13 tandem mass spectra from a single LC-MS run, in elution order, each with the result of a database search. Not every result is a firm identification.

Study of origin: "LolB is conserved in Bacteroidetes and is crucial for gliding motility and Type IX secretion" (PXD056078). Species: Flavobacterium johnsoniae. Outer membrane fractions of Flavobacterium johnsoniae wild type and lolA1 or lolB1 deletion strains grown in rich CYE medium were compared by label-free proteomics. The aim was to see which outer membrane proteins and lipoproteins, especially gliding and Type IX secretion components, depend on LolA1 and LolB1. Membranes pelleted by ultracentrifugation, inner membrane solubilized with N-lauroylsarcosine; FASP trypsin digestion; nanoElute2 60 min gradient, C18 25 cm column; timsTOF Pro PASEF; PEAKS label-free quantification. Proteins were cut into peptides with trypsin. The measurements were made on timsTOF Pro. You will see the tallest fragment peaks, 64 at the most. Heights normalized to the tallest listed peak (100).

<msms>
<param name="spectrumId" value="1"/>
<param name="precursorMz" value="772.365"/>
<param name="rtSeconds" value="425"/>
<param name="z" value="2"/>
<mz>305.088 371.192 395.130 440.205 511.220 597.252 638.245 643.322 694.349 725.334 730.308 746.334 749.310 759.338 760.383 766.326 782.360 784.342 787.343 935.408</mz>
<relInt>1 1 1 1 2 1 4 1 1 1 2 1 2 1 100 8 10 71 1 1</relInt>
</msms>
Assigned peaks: none
Proposed peptide: not identified

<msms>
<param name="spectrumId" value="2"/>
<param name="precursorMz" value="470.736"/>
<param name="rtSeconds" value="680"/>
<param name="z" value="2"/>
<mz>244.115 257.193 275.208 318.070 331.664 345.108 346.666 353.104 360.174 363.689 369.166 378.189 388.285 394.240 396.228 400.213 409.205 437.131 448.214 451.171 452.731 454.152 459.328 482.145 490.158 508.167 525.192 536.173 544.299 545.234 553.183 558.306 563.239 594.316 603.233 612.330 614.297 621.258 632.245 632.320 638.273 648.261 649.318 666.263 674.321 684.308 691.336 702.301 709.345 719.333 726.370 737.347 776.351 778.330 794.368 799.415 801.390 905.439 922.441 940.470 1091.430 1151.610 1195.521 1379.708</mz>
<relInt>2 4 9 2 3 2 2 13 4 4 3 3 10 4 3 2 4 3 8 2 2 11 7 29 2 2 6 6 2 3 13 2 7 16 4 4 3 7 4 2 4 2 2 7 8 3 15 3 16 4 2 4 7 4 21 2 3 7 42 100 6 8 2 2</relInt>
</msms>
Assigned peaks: 275.208 y2, 388.285 y3, 459.328 y4, 612.330 y5, 726.370 y6, 363.689 y6 2+, 482.145 b4, 553.183 b5, 666.263 b6, 794.368 b7, 594.316 y5-H2O, 709.345 y6-NH3, 648.261 b6-H2O, 776.351 b7-H2O, 454.152 a4, 638.273 a6, 940.470 parent
Proposed peptide: DVNEALKK + an aluminium ion in place of three protons (+23.958 Da) (site open) (prob. 90%)
From protein: Late embryogenesis abundant protein (SAMN05444388_101126, A0A1M6RQP1)

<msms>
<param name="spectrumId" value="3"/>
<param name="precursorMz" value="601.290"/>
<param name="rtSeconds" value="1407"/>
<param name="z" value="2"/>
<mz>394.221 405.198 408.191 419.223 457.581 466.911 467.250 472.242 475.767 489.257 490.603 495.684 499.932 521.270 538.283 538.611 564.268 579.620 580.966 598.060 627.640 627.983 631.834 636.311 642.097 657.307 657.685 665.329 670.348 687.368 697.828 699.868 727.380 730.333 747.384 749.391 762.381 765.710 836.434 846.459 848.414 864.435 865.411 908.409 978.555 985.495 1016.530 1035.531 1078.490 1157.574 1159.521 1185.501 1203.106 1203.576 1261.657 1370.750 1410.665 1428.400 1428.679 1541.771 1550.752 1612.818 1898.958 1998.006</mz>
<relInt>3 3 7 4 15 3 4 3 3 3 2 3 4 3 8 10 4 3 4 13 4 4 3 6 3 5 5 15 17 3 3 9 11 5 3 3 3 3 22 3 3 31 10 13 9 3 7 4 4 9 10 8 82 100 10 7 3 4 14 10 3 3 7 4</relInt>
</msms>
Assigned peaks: 408.191 y3, 665.329 y6, 908.409 y8, 489.257 y4-H2O, 564.268 y10-NH3 2+
Proposed peptide: GHVDQTGVC[Carbamidomethyl]TK (prob. 35%)

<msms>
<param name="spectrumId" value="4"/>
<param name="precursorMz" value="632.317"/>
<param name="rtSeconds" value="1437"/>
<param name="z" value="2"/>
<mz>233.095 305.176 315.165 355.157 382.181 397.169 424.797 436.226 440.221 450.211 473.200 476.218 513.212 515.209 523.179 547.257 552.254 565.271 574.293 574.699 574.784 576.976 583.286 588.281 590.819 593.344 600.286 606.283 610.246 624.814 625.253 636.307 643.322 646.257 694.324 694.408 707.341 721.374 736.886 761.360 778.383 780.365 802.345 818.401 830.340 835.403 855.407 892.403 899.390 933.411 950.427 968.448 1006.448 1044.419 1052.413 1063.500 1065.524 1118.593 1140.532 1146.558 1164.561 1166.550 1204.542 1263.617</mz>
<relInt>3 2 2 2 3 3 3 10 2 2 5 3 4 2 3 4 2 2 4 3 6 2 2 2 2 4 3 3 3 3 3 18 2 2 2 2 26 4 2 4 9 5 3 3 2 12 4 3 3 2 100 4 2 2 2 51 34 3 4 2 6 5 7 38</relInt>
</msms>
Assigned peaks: 436.226 y4, 565.271 y5, 636.307 y6, 707.341 y7, 778.383 y8, 835.403 y9, 950.427 y10, 1063.500 y11, 1164.561 y12, 547.257 y5-H2O, 761.360 y8-NH3, 933.411 y10-NH3, 1146.558 y12-H2O
Proposed peptide: VTIN[Deamidated]GAAAEMGTK (prob. 99%)
Calculated mass: 1262.6177 Da | Cleavages seen: 9 of 12

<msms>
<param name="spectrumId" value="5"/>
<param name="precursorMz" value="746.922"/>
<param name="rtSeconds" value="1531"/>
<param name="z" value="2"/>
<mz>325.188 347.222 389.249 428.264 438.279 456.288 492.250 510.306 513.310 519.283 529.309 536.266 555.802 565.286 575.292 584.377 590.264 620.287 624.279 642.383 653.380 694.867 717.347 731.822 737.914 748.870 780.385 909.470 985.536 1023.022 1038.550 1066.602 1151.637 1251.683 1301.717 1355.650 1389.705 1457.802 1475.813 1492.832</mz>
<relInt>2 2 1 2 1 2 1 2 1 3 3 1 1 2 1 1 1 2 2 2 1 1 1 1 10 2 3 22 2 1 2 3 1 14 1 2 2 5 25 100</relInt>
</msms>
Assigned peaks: 347.222 y3, 909.470 y8, 519.283 y9 2+, 1251.683 y11, 456.288 b4, 584.377 b5, 325.188 b3-H2O, 438.279 b4-H2O, 737.914 parent-H2O 2+, 1492.832 parent
Proposed peptide: QLTLKPNTSYTVK (prob. 60%)

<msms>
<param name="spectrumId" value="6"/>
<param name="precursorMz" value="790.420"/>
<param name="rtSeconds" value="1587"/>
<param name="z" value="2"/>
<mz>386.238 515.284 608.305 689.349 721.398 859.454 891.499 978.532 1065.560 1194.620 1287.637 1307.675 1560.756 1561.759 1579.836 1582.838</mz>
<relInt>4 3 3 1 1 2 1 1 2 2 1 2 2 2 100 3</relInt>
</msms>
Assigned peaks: 608.305 y6, 721.398 y7, 891.499 y9, 978.532 y10, 1065.560 y11, 1194.620 y12, 1307.675 y13, 386.238 b3, 515.284 b4, 689.349 b6, 859.454 b8, 1579.836 parent
Proposed peptide: SK[Carbamidomethyl]LESSVAITTMGAK (prob. 55%) / [Carbamidomethyl]-SKLESSVAITTMGAK (prob. 20%)
The fragments leave the site open.

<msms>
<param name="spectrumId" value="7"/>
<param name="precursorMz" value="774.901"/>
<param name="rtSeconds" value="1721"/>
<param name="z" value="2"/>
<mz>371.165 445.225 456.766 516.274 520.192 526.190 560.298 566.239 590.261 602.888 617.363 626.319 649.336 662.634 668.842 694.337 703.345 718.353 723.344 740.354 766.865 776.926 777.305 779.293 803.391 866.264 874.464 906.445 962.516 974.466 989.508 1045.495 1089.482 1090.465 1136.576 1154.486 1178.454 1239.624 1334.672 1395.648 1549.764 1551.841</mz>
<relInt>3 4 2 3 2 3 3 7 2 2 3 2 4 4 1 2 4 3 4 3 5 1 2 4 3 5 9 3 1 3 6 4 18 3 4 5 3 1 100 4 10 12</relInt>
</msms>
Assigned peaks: 617.363 y6, 874.464 y8, 989.508 y9, 1136.576 y10, 1334.672 y12, 718.353 y13 2+, 560.298 b5, 803.391 b7
Proposed peptide: LTPTFDQETQAAVK (prob. 99%)
Calculated mass: 1547.7831 Da | Cleavages seen: 7 of 13

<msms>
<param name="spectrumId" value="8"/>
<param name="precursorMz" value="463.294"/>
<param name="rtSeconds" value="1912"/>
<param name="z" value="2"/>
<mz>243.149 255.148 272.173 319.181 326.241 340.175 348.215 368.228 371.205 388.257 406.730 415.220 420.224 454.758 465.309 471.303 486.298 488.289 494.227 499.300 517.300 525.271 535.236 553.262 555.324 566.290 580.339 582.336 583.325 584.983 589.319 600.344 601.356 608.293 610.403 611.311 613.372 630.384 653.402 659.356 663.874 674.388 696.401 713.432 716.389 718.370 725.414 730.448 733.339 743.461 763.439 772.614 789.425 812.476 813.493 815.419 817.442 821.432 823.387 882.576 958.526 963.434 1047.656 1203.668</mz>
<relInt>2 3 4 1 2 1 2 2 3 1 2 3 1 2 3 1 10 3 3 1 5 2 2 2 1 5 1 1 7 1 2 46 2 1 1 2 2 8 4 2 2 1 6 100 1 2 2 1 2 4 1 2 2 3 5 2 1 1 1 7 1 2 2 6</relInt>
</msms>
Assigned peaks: 272.173 y2, 486.298 y4, 600.344 y5, 713.432 y6, 326.241 b3, 255.148 y2-NH3, 368.228 y3-NH3, 582.336 y5-H2O, 583.325 y5-NH3, 696.401 y6-NH3, 348.215 y6-H2O 2+
Proposed peptide: LVLNTIPR (prob. 98%)
Calculated mass: 924.5757 Da | Cleavages seen: 4 of 7

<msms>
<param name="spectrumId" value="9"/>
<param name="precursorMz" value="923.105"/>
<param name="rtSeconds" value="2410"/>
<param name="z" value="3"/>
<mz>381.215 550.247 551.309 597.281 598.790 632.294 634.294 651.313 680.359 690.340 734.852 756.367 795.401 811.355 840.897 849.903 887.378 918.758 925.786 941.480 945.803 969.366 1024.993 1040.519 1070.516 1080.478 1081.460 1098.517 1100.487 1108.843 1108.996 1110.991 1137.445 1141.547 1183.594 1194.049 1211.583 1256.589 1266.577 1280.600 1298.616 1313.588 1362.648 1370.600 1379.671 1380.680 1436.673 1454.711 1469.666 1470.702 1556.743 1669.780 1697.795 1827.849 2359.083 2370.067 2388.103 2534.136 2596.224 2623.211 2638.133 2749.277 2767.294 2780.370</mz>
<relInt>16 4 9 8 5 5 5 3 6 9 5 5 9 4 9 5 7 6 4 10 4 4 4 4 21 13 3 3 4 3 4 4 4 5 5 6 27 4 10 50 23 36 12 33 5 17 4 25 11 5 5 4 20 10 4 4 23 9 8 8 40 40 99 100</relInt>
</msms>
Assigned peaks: 381.215 y3, 551.309 y5, 680.359 y6, 941.480 y8, 1070.516 y9, 1141.547 y10, 1256.589 y11, 1313.588 y12, 1370.600 y13, 1469.666 y14, 1556.743 y15, 1669.780 y16, 1098.517 b10, 1211.583 b11, 1298.616 b12, 1454.711 b14, 756.367 b15 2+, 1697.795 b17, 1108.996 b21 2+, 1194.049 b23 2+, 2534.136 b24, 1080.478 b10-H2O, 1081.460 b10-NH3, 597.281 b11-H2O 2+, 1280.600 b12-H2O, 1379.671 b13-H2O, 1380.680 b13-NH3, 690.340 b13-H2O 2+, 1436.673 b14-H2O, 840.897 b17-NH3 2+, 1100.487 b21-NH3 2+, 2370.067 b23-NH3, 1183.594 a11, 2767.294 parent
Proposed peptide: GINPNHSYNTISVGGN[Deamidated]AEFNEGIFSK (prob. 99%)
Calculated mass: 2766.2885 Da | Cleavages seen: 13 of 25 | From protein: TonB-dependent receptor (SAMN05444388_10613, A0A1M5PR17)

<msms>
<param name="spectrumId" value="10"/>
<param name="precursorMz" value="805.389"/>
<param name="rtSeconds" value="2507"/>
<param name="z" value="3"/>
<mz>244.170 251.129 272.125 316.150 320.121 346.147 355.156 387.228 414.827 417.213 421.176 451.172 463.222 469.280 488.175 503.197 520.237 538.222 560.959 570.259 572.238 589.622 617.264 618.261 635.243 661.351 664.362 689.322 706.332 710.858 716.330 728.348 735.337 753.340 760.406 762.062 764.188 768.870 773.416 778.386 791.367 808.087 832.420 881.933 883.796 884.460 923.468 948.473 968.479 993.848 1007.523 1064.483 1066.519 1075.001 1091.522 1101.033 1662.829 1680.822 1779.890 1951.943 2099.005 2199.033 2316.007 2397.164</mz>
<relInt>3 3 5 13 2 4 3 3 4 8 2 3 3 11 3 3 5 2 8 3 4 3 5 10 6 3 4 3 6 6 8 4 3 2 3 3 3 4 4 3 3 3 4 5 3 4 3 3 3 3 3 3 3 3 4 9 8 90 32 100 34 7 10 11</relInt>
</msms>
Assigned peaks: 244.170 y2, 469.280 y4, 778.386 y7, 710.858 y13 2+, 1680.822 y15, 1779.890 y16, 1951.943 y18, 2099.005 y19, 316.150 b3, 463.222 b4, 520.237 b5, 1662.829 y15-H2O, 881.933 y16-NH3 2+, 1091.522 y20-H2O 2+, 617.264 b6-H2O, 716.330 b7-H2O, 272.125 int(GDV)
Proposed peptide: VDTFGDVPYTEALDIDGHPQPK (prob. 90%)
Calculated mass: 2413.1438 Da | Cleavages seen: 9 of 21 | From protein: RagB/SusD domain protein (Fjoh_0404, A5FMX2)

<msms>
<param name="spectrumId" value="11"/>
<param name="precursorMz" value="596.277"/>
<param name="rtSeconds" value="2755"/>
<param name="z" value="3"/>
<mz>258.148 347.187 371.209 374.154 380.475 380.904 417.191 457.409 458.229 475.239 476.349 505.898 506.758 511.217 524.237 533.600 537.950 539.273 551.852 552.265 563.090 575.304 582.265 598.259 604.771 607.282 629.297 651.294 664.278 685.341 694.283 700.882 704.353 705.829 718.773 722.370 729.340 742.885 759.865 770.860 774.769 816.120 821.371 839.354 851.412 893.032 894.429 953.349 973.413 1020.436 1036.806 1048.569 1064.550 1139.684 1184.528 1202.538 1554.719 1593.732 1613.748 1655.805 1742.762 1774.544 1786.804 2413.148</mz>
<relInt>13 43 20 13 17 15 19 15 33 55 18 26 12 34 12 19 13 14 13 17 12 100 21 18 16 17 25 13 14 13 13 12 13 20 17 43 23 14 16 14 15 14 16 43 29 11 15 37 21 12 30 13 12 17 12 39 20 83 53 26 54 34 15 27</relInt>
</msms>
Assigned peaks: 347.187 y3, 575.304 y5, 722.370 y6, 851.412 y7, 651.294 y11 2+, 839.354 b8, 258.148 y2-H2O, 458.229 y4-H2O, 704.353 y6-H2O, 1786.804 parent
Proposed peptide: MGPISTDLPEFVEAEK, carrying an aluminium ion in place of three protons (+23.958 Da) at an undetermined site (prob. 40%)

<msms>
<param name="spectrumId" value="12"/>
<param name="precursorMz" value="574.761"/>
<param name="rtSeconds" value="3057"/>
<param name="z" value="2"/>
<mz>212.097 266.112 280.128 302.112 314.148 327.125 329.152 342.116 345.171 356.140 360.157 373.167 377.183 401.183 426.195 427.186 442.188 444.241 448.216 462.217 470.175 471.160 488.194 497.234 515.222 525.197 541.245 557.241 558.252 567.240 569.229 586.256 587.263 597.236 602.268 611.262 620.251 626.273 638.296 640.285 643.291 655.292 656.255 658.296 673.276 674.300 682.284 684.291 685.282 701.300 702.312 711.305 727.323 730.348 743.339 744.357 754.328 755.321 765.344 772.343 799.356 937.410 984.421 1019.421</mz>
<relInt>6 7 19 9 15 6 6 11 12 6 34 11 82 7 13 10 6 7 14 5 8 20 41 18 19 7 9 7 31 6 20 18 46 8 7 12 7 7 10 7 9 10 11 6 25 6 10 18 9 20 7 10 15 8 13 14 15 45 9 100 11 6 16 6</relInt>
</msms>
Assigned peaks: 280.128 y2, 377.183 y3, 448.216 y4, 373.167 b2, 488.194 b3, 587.263 b4, 701.300 b5, 772.343 b6, 360.157 y3-NH3, 754.328 b6-H2O, 755.321 b6-NH3, 345.171 a2, 302.112 int(WD), 401.183 int(WDV), 515.222 int(WDVN)
Proposed peptide: WWDVNAPNF (prob. 99%)
Calculated mass: 1147.5087 Da | Cleavages seen: 6 of 8

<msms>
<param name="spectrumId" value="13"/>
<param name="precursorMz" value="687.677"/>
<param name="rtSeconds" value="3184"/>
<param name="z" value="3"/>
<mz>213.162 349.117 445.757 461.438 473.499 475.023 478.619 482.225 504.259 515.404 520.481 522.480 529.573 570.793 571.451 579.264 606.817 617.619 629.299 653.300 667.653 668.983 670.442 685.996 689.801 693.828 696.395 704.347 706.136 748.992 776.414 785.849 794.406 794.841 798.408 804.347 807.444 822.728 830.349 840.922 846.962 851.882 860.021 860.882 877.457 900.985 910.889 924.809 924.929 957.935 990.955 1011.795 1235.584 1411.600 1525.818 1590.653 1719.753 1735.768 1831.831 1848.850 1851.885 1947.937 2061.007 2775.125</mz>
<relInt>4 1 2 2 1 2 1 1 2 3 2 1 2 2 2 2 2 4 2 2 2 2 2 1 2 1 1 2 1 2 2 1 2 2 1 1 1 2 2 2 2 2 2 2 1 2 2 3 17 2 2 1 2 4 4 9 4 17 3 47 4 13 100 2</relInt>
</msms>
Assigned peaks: none
Proposed peptide: unknown